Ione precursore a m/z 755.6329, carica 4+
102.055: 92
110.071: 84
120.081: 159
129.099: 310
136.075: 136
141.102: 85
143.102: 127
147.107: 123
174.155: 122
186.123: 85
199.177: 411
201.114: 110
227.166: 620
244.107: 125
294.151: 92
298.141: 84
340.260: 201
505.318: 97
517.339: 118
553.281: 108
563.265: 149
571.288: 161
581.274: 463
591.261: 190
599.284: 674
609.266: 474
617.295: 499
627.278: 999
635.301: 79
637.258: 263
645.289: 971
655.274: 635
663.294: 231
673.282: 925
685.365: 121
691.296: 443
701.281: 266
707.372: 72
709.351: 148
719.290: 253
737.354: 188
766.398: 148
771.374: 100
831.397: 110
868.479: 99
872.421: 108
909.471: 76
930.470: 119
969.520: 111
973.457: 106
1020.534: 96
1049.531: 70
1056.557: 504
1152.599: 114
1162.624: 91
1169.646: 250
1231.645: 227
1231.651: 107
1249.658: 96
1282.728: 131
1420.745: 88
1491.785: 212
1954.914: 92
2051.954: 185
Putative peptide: APEALFHPSVLSLEAAGIDQTTYNSIM[+15.9949]K (prob. 0.90)
Modifications: oxidation on M27; Formula: C134H211N33O44S; Share of listed intensity explained: 14%; Bond coverage: 10 of 27; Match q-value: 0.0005; Neutral mass: 3018.502 Da
Annotation:
ion	m/z
y2	294.151
y6	771.374
y7	872.421
y8	973.457
b3	298.141
b7	766.398
b10	1049.531
b11	1162.624
b12	1249.658
b14	1491.785
y6-CH4SO	707.372
y8-CH4SO	909.471
b12-H2O	1231.645
a2	141.102
E immonium	102.055
H immonium	110.071
F immonium	120.081
Y immonium	136.075

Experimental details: Proteins were digested with trypsin.